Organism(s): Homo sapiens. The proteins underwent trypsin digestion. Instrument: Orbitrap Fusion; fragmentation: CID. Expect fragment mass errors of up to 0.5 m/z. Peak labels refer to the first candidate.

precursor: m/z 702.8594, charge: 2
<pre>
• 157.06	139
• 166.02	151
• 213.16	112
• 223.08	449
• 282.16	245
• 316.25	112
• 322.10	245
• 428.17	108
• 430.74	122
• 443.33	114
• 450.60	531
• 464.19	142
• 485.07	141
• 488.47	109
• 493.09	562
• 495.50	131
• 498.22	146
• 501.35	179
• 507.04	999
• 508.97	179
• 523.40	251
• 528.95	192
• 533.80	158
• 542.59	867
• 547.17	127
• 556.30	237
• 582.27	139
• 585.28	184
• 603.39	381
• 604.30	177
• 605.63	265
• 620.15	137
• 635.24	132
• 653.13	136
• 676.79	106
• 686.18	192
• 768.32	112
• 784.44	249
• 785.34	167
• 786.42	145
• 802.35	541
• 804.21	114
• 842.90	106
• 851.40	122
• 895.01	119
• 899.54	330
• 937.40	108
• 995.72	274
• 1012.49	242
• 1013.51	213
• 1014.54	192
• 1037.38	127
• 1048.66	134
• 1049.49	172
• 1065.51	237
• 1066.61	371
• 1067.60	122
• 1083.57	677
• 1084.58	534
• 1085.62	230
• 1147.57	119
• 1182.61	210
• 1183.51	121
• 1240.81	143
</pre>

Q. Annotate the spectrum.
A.
166.02 → y_1
223.08 → y_2
322.10 → y_3
603.39 → y_6
802.35 → b_9
899.54 → b_10
1012.49 → b_11
1083.57 → b_12
1182.61 → b_13
585.28 → y_6-H2O
282.16 → b_4-H2O
784.44 → b_9-H2O
1065.51 → b_12-H2O
604.30 → y_6 13C
1084.58 → b_12 13C
1183.51 → b_13 13C

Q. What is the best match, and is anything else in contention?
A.
#1 GAGNTSSLNPLAVGF, 99%

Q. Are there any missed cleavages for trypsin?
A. No missed sites.

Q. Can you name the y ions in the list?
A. y1, y2, y3 and y6.

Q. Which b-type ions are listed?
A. b9, b10, b11, b12 and b13.

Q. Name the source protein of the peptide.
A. Chromodomain-helicase-DNA-binding protein 7 (CHD7, Q9P2D1), residues 2136 to 2150.